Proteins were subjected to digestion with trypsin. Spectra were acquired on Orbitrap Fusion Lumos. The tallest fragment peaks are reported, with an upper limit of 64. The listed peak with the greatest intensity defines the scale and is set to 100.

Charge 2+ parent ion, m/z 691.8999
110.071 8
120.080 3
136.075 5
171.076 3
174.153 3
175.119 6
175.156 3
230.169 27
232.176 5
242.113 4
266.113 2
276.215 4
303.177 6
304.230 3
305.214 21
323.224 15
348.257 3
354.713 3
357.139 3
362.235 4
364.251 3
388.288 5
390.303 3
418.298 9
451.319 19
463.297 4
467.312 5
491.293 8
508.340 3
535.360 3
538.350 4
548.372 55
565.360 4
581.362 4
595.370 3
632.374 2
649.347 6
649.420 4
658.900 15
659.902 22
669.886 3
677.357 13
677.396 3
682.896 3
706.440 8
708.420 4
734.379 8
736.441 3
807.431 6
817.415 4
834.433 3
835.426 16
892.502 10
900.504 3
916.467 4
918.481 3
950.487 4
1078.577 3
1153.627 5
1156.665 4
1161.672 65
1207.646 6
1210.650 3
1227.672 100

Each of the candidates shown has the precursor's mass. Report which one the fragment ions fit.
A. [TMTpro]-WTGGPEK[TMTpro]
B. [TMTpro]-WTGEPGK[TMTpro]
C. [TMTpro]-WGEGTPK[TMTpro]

Candidate C: [TMTpro]-WGEGTPK[TMTpro].

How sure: 99%
Fragment ions: {"y1 +K[TMTpro]": 451.319, "y2 +P": 548.372, "y3 +T": 649.420, "y4 +G": 706.440, "y6 +GE": 892.502, "b1 +[TMTpro]-W": 491.293, "b3 +GE": 677.357, "b4 +G": 734.379, "b5 +T": 835.426, "b5-H2O": 817.415, "a1": 463.297, "a5": 807.431, "p-H2O²⁺": 682.896, "cleaved tag": 305.214}